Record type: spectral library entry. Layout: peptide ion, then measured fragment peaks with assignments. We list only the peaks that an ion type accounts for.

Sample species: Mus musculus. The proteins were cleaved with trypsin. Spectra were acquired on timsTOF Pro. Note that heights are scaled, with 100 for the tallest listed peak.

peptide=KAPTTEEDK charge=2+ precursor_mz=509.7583
	262.141;2 [y2]
	373.171;1 [y3-H2O]
	391.183;2 [y3]
	429.197;1 [internal PTTE]
	500.752;3 [precursor-H2O²⁺]
	520.225;3 [y4]
	558.240;5 [internal PTTEE]
	603.265;1 [y5-H2O]
	621.273;10 [y5]
	673.267;6 [internal PTTEED]
	704.312;2 [y6-H2O]
	722.320;14 [y6]
	757.370;4 [b7]
	801.361;6 [y7-H2O]
	819.373;100 [y7]
	872.399;6 [b8]
	890.410;28 [y8]
	1018.506;57 [precursor]
Conf.: confident